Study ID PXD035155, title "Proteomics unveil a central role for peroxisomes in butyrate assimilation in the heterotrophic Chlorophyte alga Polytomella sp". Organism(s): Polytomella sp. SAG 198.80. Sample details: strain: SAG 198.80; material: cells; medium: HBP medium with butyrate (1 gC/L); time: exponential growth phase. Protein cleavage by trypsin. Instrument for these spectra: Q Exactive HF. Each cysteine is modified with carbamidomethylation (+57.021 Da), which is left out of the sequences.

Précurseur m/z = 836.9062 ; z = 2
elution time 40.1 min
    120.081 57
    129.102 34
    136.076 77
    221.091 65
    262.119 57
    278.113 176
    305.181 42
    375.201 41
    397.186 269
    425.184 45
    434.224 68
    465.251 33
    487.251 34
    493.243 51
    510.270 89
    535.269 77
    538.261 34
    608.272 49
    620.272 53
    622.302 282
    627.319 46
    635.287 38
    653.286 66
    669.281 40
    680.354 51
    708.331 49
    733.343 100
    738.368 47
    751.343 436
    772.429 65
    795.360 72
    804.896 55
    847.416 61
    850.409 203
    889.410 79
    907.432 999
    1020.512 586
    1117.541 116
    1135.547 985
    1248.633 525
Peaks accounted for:
m/z 305.181: y3 +ASK
m/z 434.224: y4 +E
m/z 535.269: y5 +T
m/z 622.302: y6 +S
m/z 751.343: y7 +E
m/z 850.409: y8 +V
m/z 907.432: y9 +G
m/z 1020.512: y10 +L
m/z 1135.547: y11 +D
m/z 1248.633: y12 +L
m/z 221.091: b2 +YG
m/z 278.113: b3 +G
m/z 425.184: b4 +F
m/z 538.261: b5 +L
m/z 653.286: b6 +D
m/z 129.102: y1-H2O
m/z 733.343: y7-H2O
m/z 889.410: y9-H2O
m/z 1117.541: y11-H2O
m/z 635.287: b6-H2O
m/z 397.186: a4
m/z 510.270: a5
m/z 262.119: internal-GGF
m/z 375.201: internal-GGFL
m/z 120.081: imm. F
m/z 136.076: imm. Y
Putative peptide: YGGFLDLGVESTEASK - 0.99
Elemental formula: C74H113N17O27 | Theoretical neutral mass: 1671.7992 Da | Error: -0.8 ppm | Share of listed intensity explained: 89% | From protein: CRAL-TRIO domain-containing protein (PPAR00522_LOCUS21386, A0A7S0VKZ0) | Residues: 266-281 | Measured neutral mass: 1671.798 Da | Stretches of unproven order: Y1-G2, A14-K16